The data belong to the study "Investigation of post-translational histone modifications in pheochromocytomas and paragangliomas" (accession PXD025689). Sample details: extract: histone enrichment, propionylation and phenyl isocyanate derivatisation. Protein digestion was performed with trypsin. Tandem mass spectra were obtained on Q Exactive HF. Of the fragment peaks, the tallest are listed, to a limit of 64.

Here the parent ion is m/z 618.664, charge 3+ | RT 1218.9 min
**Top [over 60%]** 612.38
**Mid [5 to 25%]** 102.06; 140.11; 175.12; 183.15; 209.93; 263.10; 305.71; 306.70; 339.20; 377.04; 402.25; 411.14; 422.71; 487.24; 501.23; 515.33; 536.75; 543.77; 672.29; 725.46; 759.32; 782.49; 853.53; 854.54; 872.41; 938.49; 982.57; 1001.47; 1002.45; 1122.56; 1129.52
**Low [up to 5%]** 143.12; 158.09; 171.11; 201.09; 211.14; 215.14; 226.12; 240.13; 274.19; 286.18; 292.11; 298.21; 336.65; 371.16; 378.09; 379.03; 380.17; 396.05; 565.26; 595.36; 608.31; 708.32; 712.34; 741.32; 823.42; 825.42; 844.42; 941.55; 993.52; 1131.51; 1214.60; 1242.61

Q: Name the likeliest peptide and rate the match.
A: PSSREDSLEAGLPLQVR
P(correct): 0.99

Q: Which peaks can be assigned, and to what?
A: 612.38 = y_5, 306.70 = y_5++, 1129.52 = b_11, 782.49 = y_7, 501.23 = b_9++, 853.53 = y_8, 759.32 = b_7, 175.12 = y_1, 872.41 = b_8, 515.33 = y_4, 1001.47 = b_9, 672.29 = b_6, 402.25 = y_3, 536.75 = b_10++, 339.20 = internal PLQ, 183.15 = internal LP-CO, 102.06 = Imm-E, 725.46 = y_6, 982.57 = y_9, 380.17 = b_7++, 371.16 = b_7-H2O++, 741.32 = b_7-H2O, 595.36 = y_5-NH3, 565.26 = b_11++, 1214.60 = a_12, 336.65 = b_6++, 171.11 = internal GL, 143.12 = internal GL-CO, 211.14 = internal LP, 158.09 = y_1-NH3, 274.19 = y_2, 1242.61 = b_12, 201.09 = internal EA

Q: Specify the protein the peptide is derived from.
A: Chromogranin-A (CHGA, P10645), residues 396 to 412.

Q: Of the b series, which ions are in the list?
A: b6, b7, b8, b9, b10, b11 and b12.